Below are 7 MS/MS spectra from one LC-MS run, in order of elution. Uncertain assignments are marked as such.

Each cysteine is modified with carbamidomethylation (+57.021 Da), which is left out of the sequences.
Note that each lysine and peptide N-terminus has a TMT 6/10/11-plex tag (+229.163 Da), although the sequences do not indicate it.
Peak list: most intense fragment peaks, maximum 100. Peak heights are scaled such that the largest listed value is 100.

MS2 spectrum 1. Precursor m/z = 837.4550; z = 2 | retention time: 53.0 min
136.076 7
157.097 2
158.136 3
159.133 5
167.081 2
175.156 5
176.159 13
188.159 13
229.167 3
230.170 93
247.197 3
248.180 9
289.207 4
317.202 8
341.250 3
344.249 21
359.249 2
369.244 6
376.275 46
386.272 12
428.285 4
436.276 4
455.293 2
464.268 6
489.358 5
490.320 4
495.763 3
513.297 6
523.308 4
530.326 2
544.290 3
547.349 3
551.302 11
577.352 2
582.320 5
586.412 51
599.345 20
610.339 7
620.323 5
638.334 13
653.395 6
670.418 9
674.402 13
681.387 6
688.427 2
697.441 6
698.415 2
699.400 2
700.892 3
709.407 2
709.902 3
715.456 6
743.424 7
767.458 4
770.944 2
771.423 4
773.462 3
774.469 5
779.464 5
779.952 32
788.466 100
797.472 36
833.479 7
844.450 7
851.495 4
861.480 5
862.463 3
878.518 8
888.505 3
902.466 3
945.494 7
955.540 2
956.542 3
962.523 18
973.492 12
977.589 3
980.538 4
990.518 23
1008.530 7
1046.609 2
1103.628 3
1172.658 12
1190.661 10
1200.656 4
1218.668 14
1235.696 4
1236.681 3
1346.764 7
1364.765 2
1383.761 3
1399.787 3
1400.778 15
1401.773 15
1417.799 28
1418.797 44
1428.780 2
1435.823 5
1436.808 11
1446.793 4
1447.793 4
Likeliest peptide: RSGS(+79.97)VYEPLK (prob. 99%)
Elemental formula: C66[13C]8H123N16[15N]2O23P
Peak assignments: 376.275 is y1+; 489.358 is y2+; 586.412 is y3+; 715.456 is y4+; 878.518 is y5+; 977.589 is y6+; 386.272 is b1+; 530.326 is b3+; 359.249 is y1-NH3+; 697.441 is y4-H2O+; 1046.609 is y7-H3PO4+; 1103.628 is y8-H3PO4+; 1190.661 is y9-H3PO4+; 455.293 is b2-H2O+; 513.297 is b3-NH3+; 599.345 is b4-H3PO4+; 698.415 is b5-H3PO4+; 861.480 is b6-H3PO4+; 990.518 is b7-H3PO4+; 495.763 is b7-H3PO4++; 544.290 is b8-H3PO4++; 1200.656 is b9-H3PO4+; 788.466 is prec-H3PO4++; 136.076 is Y immonium; 230.170 is tag ion

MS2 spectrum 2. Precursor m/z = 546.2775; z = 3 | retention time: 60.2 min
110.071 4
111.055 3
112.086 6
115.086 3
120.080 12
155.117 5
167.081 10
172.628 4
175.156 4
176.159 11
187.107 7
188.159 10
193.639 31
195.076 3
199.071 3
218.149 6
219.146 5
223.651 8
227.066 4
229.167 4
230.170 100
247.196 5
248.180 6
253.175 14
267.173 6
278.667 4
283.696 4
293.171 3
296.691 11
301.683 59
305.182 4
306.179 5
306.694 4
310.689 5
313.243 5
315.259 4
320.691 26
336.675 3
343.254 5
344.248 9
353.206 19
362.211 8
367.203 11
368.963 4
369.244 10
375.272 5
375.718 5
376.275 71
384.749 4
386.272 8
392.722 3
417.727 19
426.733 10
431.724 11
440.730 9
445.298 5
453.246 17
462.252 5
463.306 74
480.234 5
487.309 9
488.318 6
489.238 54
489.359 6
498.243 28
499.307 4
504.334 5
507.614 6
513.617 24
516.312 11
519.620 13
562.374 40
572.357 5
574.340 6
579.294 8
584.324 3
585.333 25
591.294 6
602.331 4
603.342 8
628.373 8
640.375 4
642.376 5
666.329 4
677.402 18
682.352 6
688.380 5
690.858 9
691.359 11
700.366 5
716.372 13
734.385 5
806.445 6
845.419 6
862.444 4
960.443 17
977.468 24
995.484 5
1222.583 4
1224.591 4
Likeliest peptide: RFS(+79.97)MEDVSK (prob. 99%)
Elemental formula: C62[13C]8H116N15[15N]2O23PS
Peak assignments: 376.275 is y1+; 463.306 is y2+; 562.374 is y3+; 677.402 is y4+; 806.445 is y5+; 386.272 is b1+; 193.639 is b1++; 267.173 is b2++; 445.298 is y2-H2O+; 516.312 is b2-NH3+; 301.683 is b3-H3PO4++; 367.203 is b4-H3PO4++; 862.444 is b5-H3PO4+; 431.724 is b5-H3PO4++; 977.468 is b6-H3PO4+; 489.238 is b6-H3PO4++; 513.617 is prec-H3PO4+++; 187.107 is int. VS; 112.086 is R-NH3 immonium; 120.080 is F immonium; 230.170 is tag ion

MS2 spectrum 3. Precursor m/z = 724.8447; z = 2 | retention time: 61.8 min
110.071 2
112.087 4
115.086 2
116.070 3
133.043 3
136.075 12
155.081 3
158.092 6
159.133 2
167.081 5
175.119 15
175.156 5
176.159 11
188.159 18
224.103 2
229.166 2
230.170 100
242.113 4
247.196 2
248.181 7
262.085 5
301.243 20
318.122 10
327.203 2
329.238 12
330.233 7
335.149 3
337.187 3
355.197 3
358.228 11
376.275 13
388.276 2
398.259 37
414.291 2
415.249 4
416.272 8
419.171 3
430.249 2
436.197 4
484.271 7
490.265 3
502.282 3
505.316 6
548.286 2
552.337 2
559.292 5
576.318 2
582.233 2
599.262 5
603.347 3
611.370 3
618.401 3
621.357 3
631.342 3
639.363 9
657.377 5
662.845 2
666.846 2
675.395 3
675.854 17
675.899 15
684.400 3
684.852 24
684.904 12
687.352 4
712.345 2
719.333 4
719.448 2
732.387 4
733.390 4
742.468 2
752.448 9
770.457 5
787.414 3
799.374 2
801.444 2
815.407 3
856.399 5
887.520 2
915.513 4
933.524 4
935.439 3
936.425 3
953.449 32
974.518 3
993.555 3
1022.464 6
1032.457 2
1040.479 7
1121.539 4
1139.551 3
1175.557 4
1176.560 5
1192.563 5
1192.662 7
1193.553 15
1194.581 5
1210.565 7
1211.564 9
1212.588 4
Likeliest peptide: VS(+79.97)PGSLYTCR (prob. 99%)
Elemental formula: C56[13C]4H99N15[15N]O21PS
Peak assignments: 175.119 is y1+; 335.149 is y2+; 436.197 is y3+; 599.262 is y4+; 712.345 is y5+; 799.374 is y6+; 856.399 is y7+; 953.449 is y8+; 329.238 is b1+; 158.092 is y1-NH3+; 318.122 is y2-NH3+; 419.171 is y3-NH3+; 582.233 is y4-NH3+; 935.439 is y8-H2O+; 936.425 is y8-NH3+; 1022.464 is y9-H3PO4+; 398.259 is b2-H3PO4+; 552.337 is b4-H3PO4+; 639.363 is b5-H3PO4+; 719.333 is b5-H2O+; 752.448 is b6-H3PO4+; 915.513 is b7-H3PO4+; 301.243 is a1+; 675.854 is prec-H3PO4++; 224.103 is int. PGS-H2O; 242.113 is int. PGS; 355.197 is int. PGSL; 112.087 is R-NH3 immonium; 133.043 is C(cam) immonium; 136.075 is Y immonium; 230.170 is tag ion

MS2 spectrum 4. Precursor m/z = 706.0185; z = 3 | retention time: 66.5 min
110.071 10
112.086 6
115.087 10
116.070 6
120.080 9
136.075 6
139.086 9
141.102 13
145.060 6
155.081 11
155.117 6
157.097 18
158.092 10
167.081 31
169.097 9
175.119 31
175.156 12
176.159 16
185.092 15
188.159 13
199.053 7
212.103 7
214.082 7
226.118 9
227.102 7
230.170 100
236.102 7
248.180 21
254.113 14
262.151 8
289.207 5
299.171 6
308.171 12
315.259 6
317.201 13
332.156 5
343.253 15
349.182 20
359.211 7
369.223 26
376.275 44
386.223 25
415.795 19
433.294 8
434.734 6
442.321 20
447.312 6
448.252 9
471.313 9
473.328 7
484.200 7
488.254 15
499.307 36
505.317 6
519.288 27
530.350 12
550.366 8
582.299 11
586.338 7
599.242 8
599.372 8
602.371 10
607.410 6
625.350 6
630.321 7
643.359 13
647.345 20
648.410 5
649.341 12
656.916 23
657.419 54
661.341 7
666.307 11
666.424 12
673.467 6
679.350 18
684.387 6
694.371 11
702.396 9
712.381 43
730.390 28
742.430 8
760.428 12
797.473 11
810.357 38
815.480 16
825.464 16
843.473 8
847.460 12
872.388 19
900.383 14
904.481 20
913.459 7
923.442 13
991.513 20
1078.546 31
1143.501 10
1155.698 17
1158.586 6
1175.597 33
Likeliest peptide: SS(+79.97)ISGSLPSSGSLQAVSSR (prob. 95%)
Elemental formula: C81[13C]4H148N24[15N]O35P
Peak assignments: 175.119 is y1+; 262.151 is y2+; 349.182 is y3+; 448.252 is y4+; 519.288 is y5+; 647.345 is y6+; 760.428 is y7+; 847.460 is y8+; 904.481 is y9+; 991.513 is y10+; 1078.546 is y11+; 1175.597 is y12+; 317.201 is b1+; 484.200 is b2+; 158.092 is y1-NH3+; 332.156 is y3-NH3+; 630.321 is y6-NH3+; 679.350 is y14-H2O++; 386.223 is b2-H3PO4+; 499.307 is b3-H3PO4+; 586.338 is b4-H3PO4+; 666.307 is b4-H2O+; 643.359 is b5-H3PO4+; 730.390 is b6-H3PO4+; 810.357 is b6-H2O+; 843.473 is b7-H3PO4+; 923.442 is b7-H2O+; 289.207 is a1+; 299.171 is int. QAV; 112.086 is R-NH3 immonium; 230.170 is tag ion

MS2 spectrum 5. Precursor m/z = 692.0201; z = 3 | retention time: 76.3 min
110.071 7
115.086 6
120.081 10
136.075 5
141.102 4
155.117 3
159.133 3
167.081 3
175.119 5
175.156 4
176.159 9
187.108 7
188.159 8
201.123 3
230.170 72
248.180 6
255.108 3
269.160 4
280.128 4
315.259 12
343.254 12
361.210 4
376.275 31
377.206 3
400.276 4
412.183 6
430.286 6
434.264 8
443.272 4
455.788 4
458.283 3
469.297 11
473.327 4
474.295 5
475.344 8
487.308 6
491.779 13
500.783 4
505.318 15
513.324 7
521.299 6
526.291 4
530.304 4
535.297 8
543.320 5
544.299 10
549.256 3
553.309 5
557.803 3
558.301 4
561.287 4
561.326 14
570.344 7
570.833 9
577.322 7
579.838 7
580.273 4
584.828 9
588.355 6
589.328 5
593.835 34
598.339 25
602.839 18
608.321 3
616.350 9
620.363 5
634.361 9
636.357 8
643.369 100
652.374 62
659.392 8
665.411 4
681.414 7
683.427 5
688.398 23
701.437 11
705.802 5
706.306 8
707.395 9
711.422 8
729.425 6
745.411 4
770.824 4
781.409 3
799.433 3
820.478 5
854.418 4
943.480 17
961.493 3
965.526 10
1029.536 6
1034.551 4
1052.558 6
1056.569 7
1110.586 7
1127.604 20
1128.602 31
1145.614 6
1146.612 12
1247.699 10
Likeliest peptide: M(+15.99)LSPANS(+79.97)LDIAMEK (prob. 80%); else MLSP(+15.99)ANS(+79.97)LDIAMEK (prob. 5%)
Positional isomers that this scan does not fully resolve.
Peak assignments (first sequence): 376.275 is y1+; 505.318 is y2+; 636.357 is y3+; 707.395 is y4+; 820.478 is y5+; 377.206 is b1+; 577.322 is b3+; 745.411 is b5+; 487.308 is y2-H2O+; 513.324 is b3-CH4SO+; 681.414 is b5-CH4SO+; 230.170 is tag ion

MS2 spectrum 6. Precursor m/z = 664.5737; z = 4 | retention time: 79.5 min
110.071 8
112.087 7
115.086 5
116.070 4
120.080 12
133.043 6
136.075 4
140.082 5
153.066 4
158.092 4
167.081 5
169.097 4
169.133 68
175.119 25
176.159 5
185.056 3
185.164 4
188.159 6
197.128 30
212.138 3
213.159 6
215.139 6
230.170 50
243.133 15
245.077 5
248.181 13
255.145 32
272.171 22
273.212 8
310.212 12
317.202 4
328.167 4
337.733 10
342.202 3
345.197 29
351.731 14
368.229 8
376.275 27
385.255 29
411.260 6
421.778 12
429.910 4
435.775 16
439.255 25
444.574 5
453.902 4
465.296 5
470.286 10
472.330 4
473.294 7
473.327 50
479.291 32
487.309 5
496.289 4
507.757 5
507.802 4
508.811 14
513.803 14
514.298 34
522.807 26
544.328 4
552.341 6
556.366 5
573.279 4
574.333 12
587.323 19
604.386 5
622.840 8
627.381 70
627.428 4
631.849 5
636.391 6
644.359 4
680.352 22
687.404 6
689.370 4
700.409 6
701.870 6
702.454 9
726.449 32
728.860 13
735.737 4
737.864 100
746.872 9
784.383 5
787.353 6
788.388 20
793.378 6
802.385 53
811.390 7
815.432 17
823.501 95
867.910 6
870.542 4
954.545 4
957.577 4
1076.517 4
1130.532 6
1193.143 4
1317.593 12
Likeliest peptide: DKPASS(+79.97)MSDDEMPVLEIPR (prob. 55%); else DKPASSMS(+79.97)DDEMPVLEIPR (prob. 40%)
Positional isomers that this scan does not fully resolve.
Peak assignments (first sequence): 175.119 is y1+; 272.171 is y2+; 385.255 is y3+; 514.298 is y4+; 627.381 is y5+; 726.449 is y6+; 823.501 is y7+; 954.545 is y8+; 345.197 is b1+; 702.454 is b2+; 351.731 is b2++; 870.542 is b4+; 435.775 is b4++; 957.577 is b5+; 479.291 is b5++; 158.092 is y1-NH3+; 255.145 is y2-NH3+; 368.229 is y3-NH3+; 496.289 is y4-H2O+; 470.286 is b5-H2O++; 513.803 is b6-H3PO4++; 622.840 is b8-H3PO4++; 680.352 is b9-H3PO4++; 737.864 is b10-H3PO4++; 802.385 is b11-H3PO4++; 867.910 is b12-H3PO4++; 317.202 is a1+; 169.097 is int. PA; 169.133 is int. PV-CO; 185.164 is int. VL-CO; 197.128 is int. PV; 213.159 is int. VL; 215.139 is int. LE-CO; 243.133 is int. LE; 245.077 is int. DE; 310.212 is int. PVL; 328.167 is int. MPV; 342.202 is int. VLE; 439.255 is int. PVLE; 552.341 is int. PVLEI; 112.087 is R-NH3 immonium; 230.170 is tag ion

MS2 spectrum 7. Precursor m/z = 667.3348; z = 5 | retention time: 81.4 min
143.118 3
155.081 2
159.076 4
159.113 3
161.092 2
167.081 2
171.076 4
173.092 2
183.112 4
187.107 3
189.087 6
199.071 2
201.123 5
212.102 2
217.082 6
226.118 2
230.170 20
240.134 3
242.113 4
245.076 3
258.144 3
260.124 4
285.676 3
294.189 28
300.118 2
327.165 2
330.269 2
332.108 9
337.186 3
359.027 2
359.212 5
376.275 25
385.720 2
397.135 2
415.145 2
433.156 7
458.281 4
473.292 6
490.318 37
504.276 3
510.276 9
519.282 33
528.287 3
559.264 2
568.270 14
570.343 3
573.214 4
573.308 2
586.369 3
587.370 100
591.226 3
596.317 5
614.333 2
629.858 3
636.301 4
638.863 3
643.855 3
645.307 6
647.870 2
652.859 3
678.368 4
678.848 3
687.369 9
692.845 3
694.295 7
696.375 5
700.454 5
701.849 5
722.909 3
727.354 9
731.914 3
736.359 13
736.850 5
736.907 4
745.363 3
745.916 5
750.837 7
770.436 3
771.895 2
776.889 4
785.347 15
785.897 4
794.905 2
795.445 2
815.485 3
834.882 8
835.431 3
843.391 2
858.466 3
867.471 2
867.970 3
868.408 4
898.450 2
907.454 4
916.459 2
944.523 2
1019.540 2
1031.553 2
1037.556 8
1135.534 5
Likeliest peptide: EVS(+79.97)SRPST(+79.97)PGLSVVSGISATSEDIPNK (prob. 45%); else EVSS(+79.97)RPST(+79.97)PGLSVVSGISATSEDIPNK (prob. 30%); else EVS(+79.97)SRPS(+79.97)TPGLSVVSGISATSEDIPNK (prob. 15%); else EVSS(+79.97)RPS(+79.97)TPGLSVVSGISATSEDIPNK (prob. 10%)
Positional isomers that this scan does not fully resolve.
Peak assignments (first sequence): 376.275 is y1+; 490.318 is y2+; 587.370 is y3+; 294.189 is y3++; 700.454 is y4+; 815.485 is y5+; 944.523 is y6+; 1031.553 is y7+; 359.212 is b1+; 458.281 is b2+; 868.408 is b5+; 694.295 is b10++; 750.837 is b11++; 473.292 is y2-NH3+; 570.343 is y3-NH3+; 285.676 is y3-NH3++; 614.333 is b4-H3PO4+; 770.436 is b5-H3PO4+; 385.720 is b5-H3PO4++; 1135.534 is b8-H3PO4+; 568.270 is b8-H3PO4++; 645.307 is b10-H3PO4++; 701.849 is b11-H3PO4++; 745.363 is b12-H3PO4++; 785.347 is b12-H2O++; 794.905 is b13-H3PO4++; 834.882 is b13-H2O++; 916.459 is b16-H3PO4++; 155.081 is int. PG; 159.076 is int. SA; 159.113 is int. SV-CO; 161.092 is int. TS-CO; 171.076 is int. TS-H2O; 173.092 is int. AT; 183.112 is int. LS-H2O; 187.107 is int. SV; 189.087 is int. TS; 199.071 is int. SE-H2O; 201.123 is int. LS; 212.102 is int. PN; 217.082 is int. SE; 240.134 is int. GLS-H2O; 242.113 is int. SAT-H2O; 245.076 is int. ED; 258.144 is int. GLS; 260.124 is int. SAT; 332.108 is int. SED; 433.156 is int. TSED; 230.170 is tag ion

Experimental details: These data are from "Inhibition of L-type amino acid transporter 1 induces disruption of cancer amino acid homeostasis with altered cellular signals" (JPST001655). The biological material was derived from Homo sapiens. Experimental condition: material: biliary tract cancer cells; strain: KKU-213; time: 30 min; extract: Fe(III)-IMAC phosphopeptide enrichment. Peptides were produced with trypsin as the protease. Recorded on Q Exactive.